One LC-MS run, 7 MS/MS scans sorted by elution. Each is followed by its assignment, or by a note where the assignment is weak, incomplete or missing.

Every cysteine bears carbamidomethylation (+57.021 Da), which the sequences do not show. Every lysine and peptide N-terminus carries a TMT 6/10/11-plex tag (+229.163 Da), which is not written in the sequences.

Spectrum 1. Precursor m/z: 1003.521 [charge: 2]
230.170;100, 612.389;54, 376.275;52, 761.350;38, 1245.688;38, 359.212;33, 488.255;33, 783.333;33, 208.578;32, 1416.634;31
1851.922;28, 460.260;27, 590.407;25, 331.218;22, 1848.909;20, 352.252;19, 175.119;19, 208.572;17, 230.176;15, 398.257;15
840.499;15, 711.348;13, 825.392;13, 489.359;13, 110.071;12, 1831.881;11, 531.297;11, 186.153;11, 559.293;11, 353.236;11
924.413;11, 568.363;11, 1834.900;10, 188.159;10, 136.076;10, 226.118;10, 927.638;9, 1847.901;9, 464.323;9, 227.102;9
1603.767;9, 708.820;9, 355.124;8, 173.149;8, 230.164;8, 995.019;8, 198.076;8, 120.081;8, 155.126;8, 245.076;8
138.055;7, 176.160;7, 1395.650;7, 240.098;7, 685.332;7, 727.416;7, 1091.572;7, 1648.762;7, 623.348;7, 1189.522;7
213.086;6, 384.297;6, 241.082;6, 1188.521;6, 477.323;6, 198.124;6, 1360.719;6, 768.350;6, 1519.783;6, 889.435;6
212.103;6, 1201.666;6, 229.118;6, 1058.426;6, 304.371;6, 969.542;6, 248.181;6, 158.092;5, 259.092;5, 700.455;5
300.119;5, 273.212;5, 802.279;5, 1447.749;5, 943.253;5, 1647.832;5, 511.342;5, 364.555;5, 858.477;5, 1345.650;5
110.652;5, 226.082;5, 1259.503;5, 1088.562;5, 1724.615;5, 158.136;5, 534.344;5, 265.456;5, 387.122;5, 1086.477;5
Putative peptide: EEASDYLELDTIK with a sodium ion in place of a proton (+21.982 Da); the site is not settled
Posterior probability: 0.90
Source protein: Endoplasmin (HSP90B1, P14625)
Taxon: Homo sapiens
Neutral mass: 2005.027 Da
Fragment ions: y1 376.28 | y2 489.36 | y3 590.41 | y4 727.42 | y5 840.50 | y6 969.54 | y8 1245.69 | y8^2+ 623.35 | y9 1360.72 | y10 1447.75 | y12 1647.83 | b1 359.21 | b2 488.26 | b3 559.29 | b5 761.35 | b6 924.41 | b10 1416.63 | a1 331.22 | a2 460.26 | a3 531.30 | Imm-Y 136.08 | cleaved tag 230.17

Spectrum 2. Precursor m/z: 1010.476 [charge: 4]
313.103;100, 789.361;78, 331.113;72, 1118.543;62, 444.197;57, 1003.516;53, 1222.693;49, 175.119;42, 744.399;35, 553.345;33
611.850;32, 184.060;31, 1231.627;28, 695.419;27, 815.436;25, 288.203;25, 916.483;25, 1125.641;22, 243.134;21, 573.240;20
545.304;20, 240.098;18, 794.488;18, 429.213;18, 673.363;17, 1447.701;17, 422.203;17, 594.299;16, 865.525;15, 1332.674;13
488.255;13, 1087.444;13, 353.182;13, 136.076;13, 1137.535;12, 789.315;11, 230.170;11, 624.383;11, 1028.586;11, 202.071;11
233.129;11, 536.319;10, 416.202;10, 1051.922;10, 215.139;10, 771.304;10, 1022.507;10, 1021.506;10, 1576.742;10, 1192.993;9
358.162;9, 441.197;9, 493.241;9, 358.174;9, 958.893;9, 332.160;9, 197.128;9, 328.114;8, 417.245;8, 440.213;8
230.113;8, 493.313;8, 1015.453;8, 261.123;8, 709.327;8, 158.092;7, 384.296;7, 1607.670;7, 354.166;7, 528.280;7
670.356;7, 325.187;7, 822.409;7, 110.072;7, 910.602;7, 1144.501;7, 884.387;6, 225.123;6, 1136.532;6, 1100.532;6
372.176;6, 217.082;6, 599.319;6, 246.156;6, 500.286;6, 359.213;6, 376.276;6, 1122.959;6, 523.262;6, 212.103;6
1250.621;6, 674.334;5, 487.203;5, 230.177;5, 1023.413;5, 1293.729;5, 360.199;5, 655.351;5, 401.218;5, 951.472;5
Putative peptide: EEWDPEEGEGGYHGDEGAAGTITQAPPYAVAAPPLAR selected as M+1
Posterior probability: 0.50
Other possibilities: EEWDPEEGEGGYHGDEGAAGTITQ[+0.9840]APPYAVAAPPLAR (0.40)
The extra dalton could be deamidation or an isotope peak.
Source protein: Cdc42 effector protein 4 (CDC42EP4, Q9H3Q1)
Taxon: Homo sapiens
Neutral mass: 4037.875 Da (M+1 peak)
Fragment ions for the leading candidate: y1 175.12 | y2 246.16 | y5 553.35 | y6 624.38 | y7 695.42 | y8 794.49 | y9 865.53 | y10 1028.59 | y11 1125.64 | y12 1222.69 | y12^2+ 611.85 | y13 1293.73 | y30^2+ 1447.70 | y32^2+ 1576.74 | b1 359.21 | b2 488.26 | b3 674.33 | b4 789.36 | b6 1015.45 | b7 1144.50 | b12 1607.67 | b15^2+ 958.89 | b16^2+ 1023.41 | b17^2+ 1051.92 | b18^2+ 1087.44 | b19^2+ 1122.96 | y1-17 158.09 | y5-17 536.32 | b21-18^2+ 1192.99 | internal AGT-18 212.10 | internal AGT 230.11 | internal PYA 332.16 | internal PPY 358.17 | internal APPY 429.21 | internal PPYAV 528.28 | internal PPYAVA 599.32 | Imm-H 110.07 | Imm-Y 136.08 | cleaved tag 230.17

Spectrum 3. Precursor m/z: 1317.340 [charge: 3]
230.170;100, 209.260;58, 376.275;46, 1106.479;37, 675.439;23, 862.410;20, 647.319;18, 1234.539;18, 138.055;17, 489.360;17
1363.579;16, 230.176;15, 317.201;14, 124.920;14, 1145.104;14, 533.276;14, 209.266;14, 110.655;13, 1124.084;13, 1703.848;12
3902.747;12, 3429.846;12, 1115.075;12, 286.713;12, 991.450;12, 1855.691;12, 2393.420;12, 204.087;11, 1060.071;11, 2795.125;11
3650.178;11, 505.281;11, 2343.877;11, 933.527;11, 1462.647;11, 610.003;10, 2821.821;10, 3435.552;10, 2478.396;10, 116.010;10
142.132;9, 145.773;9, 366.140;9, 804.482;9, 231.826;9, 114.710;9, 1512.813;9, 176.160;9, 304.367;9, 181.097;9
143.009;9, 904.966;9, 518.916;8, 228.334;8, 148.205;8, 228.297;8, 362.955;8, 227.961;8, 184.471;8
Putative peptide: SSENSQEDQEVVVVKEPDEGELEEEWLK selected as M+2
Posterior probability: 0.99
Backbone bonds with an ion: 14 of 27
Source protein: Rho GTPase-activating protein 18 (ARHGAP18, Q8N392)
Taxon: Homo sapiens
Neutral mass: 3948.998 Da (M+2 peak)
Order taken from the database: S2-E3, S5-Q6, V12-E23
Fragment ions: y1 376.28 | y2 489.36 | y3 675.44 | y4 804.48 | y5 933.53 | b1 317.20 | b3 533.28 | b4 647.32 | b6 862.41 | b7 991.45 | b8 1106.48 | b9 1234.54 | b10 1363.58 | b11 1462.65 | b16-17^2+ 1115.08 | a3 505.28 | cleaved tag 230.17

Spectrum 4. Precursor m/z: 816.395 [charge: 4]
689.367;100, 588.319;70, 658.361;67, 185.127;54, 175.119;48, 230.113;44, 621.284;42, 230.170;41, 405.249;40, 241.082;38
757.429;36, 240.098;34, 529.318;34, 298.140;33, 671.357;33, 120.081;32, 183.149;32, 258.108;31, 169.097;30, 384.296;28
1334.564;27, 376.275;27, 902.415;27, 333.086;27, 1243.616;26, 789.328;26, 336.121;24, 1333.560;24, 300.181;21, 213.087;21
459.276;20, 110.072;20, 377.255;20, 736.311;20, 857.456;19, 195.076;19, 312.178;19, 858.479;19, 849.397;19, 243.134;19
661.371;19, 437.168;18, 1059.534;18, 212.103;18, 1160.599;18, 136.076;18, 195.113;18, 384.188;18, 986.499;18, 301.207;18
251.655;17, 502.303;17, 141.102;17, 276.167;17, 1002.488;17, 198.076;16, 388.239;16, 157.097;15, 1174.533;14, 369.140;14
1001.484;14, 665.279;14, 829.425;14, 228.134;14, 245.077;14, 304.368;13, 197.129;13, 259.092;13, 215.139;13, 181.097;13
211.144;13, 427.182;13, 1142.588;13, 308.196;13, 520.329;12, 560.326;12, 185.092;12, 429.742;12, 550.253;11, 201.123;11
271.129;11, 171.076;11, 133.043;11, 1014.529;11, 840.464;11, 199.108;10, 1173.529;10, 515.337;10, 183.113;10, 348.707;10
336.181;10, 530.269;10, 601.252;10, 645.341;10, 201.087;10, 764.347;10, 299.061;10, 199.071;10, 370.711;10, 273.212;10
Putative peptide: ASAETPAEEQELLTQVCGDVLSTCEHR selected as M+3
Posterior probability: 0.99
Backbone bonds with an ion: 15 of 26
Source protein: Condensin-2 complex subunit D3 (NCAPD3, P42695)
Taxon: Homo sapiens
Neutral mass: 3261.551 Da (M+3 peak)
Order taken from the database: P6-A7, E9-V16, G18-D19, S22-T23, C24-E25
Fragment ions: y1 175.12 | y2 312.18 | y4 601.25 | y4^3+ 201.09 | y6 789.33 | y7 902.42 | y8 1001.48 | y10 1173.53 | y11 1333.56 | b1 301.21 | b2 388.24 | b3 459.28 | b4 588.32 | b5 689.37 | b7 857.46 | b8 986.50 | b5-18 671.36 | a1 273.21 | a4 560.33 | a5 661.37 | internal PAE 298.14 | internal CGD 333.09 | internal PAEE 427.18 | Imm-H 110.07 | Imm-C(cam) 133.04 | cleaved tag 230.17 | y8 iso1 1002.49 | y10 iso1 1174.53 | y11 iso1 1334.56

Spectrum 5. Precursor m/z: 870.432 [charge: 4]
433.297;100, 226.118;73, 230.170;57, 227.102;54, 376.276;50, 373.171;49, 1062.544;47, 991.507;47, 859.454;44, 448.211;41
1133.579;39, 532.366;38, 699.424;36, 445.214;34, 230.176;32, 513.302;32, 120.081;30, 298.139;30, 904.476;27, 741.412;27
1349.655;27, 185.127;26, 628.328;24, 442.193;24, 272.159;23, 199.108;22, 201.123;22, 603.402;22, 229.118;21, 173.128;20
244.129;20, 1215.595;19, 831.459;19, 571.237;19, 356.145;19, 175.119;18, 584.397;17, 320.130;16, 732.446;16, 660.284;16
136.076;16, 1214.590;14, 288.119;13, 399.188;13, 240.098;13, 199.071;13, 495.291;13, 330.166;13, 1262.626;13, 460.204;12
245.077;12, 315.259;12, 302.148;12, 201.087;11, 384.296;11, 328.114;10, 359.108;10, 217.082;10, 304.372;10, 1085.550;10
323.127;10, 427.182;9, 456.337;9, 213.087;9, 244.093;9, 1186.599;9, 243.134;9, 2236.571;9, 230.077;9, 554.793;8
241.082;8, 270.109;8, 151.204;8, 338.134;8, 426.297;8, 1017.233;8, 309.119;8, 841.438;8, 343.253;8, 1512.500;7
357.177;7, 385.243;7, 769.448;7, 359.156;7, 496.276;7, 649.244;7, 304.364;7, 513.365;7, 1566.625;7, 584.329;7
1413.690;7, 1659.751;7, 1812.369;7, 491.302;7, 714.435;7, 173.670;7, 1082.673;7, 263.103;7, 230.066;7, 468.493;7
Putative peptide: ILQDCPEEPEAINDEEQFDEIEAVGK selected as M+3
Posterior probability: 0.90
Backbone bonds with an ion: 12 of 25
Source protein: SEC14 domain and spectrin repeat-containing protein 1 (SESTD1, Q86VW0)
Taxon: Homo sapiens
Neutral mass: 3477.699 Da (M+3 peak)
Order taken from the database: P6-E7, P9-I21
Fragment ions: y1 376.28 | y2 433.30 | y3 532.37 | y4 603.40 | y5 732.45 | b1 343.25 | b2 456.34 | b3 584.40 | b4 699.42 | b5 859.45 | b7 1085.55 | b8 1214.59 | y5-18 714.44 | b5-18 841.44 | a1 315.26 | a5 831.46 | a8 1186.60 | internal PEA 298.14 | internal PEE-18 338.13 | internal PEE 356.15 | internal LQD 357.18 | internal EPEA 427.18 | Imm-F 120.08 | cleaved tag 230.17 | b8 iso1 1215.60

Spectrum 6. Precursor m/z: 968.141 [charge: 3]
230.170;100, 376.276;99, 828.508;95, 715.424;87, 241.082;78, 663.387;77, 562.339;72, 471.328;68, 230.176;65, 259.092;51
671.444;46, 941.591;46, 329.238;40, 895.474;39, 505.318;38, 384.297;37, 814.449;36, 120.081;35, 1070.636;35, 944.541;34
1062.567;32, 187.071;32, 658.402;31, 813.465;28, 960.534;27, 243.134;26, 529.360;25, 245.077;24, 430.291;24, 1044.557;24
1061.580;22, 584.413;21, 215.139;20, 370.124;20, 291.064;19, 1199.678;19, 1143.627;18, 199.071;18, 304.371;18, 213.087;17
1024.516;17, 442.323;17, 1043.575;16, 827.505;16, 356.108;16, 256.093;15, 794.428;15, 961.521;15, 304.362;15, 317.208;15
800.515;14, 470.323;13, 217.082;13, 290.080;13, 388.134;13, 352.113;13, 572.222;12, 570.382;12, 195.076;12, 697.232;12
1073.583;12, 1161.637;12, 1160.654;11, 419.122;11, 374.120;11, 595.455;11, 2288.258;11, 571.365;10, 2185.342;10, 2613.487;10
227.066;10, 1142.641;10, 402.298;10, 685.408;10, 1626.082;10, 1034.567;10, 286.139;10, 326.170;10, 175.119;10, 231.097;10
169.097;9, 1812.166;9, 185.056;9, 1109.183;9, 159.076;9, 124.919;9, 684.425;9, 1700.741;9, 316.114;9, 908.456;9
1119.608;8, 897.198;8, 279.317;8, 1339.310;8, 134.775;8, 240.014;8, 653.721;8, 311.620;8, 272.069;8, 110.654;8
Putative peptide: VIQN[+0.9840]EFTVGEECELETMTGEK
Posterior probability: 0.45
Other possibilities: VIQNEFTVGEECELETMTGEK selected as M+1 (0.10); VIQ[+0.9840]NEFTVGEECELETMTGEK (0.10); other (0.35)
Neutral mass: 2901.401 Da
Fragment ions for the leading candidate: y1 376.28 | y2 505.32 | y3 562.34 | y4 663.39 | y5 794.43 | y6 895.47 | y7 1024.52 | b1 329.24 | b2 442.32 | b3 570.38 | b4 685.41 | b5 814.45 | b6 961.52 | b7 1062.57 | b8 1161.64 | b7-18 1044.56 | b8-18 1143.63 | a7 1034.57 | internal VGE 286.14 | internal GEE 316.11 | internal EEC 419.12 | Imm-F 120.08 | cleaved tag 230.17

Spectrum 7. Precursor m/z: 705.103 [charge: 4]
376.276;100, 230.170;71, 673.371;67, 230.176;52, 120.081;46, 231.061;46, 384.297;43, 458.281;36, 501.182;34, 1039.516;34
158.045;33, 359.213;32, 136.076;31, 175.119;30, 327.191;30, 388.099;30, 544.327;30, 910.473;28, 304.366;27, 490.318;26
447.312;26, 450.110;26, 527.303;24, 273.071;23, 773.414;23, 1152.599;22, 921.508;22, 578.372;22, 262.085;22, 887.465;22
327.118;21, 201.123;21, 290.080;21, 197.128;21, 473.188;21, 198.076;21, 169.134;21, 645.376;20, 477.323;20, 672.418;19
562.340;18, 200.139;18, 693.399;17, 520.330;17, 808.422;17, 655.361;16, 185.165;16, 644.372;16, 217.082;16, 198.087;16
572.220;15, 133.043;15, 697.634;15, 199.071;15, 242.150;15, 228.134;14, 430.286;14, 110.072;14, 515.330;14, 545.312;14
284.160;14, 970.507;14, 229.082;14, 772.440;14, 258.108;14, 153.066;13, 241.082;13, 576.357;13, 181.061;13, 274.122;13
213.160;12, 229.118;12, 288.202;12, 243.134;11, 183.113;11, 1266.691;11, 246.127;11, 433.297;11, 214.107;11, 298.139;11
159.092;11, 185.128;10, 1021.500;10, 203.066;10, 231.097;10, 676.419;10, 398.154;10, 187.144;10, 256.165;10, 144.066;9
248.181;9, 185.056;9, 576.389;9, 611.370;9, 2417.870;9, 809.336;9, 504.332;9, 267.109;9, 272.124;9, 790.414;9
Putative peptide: EVSQVDTICECLLEHEEQVLR selected as M+2
Posterior probability: 0.99
Backbone bonds with an ion: 14 of 20
Source protein: Nuclear pore complex protein Nup133 (NUP133, Q8WUM0)
Taxon: Homo sapiens
Neutral mass: 2816.383 Da (M+2 peak)
Order taken from the database: T7-L12, Q18-V19
Fragment ions: y1 175.12 | y2 288.20 | y4 515.33 | y5 644.37 | y6 773.41 | y7 910.47 | y8 1039.52 | y9 1152.60 | b1 359.21 | b2 458.28 | b3 545.31 | b4 673.37 | b5 772.44 | b6 887.47 | y8-18 1021.50 | b3-18 527.30 | b4-18 655.36 | b7-18 970.51 | a2 430.29 | a4 645.38 | internal CEC 450.11 | Imm-H 110.07 | Imm-C(cam) 133.04 | cleaved tag 230.17

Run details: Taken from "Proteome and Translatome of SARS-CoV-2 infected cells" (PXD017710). The sample derives from Homo sapiens. The proteins underwent trypsin digestion. Precursors were fragmented using HCD; instrument: Q Exactive HF.